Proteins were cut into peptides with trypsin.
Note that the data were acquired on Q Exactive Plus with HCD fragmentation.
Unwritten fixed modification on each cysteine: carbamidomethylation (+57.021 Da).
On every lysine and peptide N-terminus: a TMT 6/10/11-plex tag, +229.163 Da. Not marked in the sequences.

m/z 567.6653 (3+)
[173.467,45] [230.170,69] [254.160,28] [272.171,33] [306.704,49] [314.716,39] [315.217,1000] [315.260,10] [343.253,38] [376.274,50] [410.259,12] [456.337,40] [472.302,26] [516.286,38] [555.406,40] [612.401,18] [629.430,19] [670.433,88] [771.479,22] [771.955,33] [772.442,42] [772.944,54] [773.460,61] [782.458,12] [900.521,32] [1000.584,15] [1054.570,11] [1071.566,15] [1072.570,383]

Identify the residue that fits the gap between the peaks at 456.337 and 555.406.
The residue mass of valine (V) is 99.068, which matches the gap of 99.069.

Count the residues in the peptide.
Its length is 11 residues.

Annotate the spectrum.
230.170 is whole tag; 254.160 is int(PR); 306.704 is y3-NH3++; 315.217 is y3++; 315.260 is a1; 343.253 is b1; 376.274 is y1; 456.337 is b2; 516.286 is y7++; 555.406 is b3; 612.401 is y3-NH3; 629.430 is y3; 670.433 is b4; 771.479 is b5; 900.521 is b6; 1072.570 is b8

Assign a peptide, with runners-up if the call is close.
LLVDTEGDPRK
Est. probability: 90%

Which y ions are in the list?
y1, y3 and y7.